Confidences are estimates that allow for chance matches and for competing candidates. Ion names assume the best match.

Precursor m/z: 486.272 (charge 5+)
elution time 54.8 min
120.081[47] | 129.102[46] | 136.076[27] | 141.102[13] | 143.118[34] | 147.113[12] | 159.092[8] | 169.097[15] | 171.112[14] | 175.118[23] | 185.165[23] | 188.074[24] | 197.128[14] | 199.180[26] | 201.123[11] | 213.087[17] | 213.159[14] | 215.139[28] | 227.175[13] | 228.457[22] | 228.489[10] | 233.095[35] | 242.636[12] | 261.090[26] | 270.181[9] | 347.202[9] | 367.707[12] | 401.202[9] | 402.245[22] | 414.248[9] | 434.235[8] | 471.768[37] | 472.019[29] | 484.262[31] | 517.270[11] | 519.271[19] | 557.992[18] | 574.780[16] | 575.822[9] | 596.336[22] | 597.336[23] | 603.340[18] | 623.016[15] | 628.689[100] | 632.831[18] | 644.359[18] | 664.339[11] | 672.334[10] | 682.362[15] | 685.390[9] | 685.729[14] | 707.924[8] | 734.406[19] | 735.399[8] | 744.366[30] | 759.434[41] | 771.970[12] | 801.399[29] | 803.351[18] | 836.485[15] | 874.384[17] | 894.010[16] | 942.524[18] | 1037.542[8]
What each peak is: 175.118 is y1 +R | 347.202 is y3 +TA | 484.262 is y4 +H | 242.636 is y4++ | 597.336 is y5 +I | 734.406 is y6 +H | 367.707 is y6++ | 707.924 is y12++ | 771.970 is y13++ +K | 836.485 is y14++ +E | 557.992 is y14+++ | 894.010 is y15++ +D | 596.336 is y15+++ | 942.524 is y16++ +P | 628.689 is y16+++ | 685.390 is y18+++ +GL | 261.090 is b2 +ME | 233.095 is a2 | 685.729 is y18+++ iso1
Likeliest peptide: MEIGLPDEKGRLQILHIHTAR - very strong, 99%
Chemical formula: C106H179N33O30S | Monoisotopic mass: 2426.3216 Da | Share of listed intensity explained: 33% | Bonds covered: 12 of 20 | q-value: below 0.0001 | Observed mass: 2426.324 Da | Order not fixed by the main ion series: M1-E2, G4-L5, G10-L15, T19-A20
Probable co-eluting peptide: QEILENKDVVVQHVHFDGLGR/5 at m/z 487.26, with 402.245 is y4 | 517.270 is y5 | 664.339 is y6 | 801.399 is y7

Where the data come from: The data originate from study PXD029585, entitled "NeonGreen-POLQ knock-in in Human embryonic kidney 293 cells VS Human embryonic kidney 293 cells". The origin of the sample is Homo sapiens. The protease here was trypsin. Mass spectrometer Orbitrap Exploris 480, fragmentation HCD.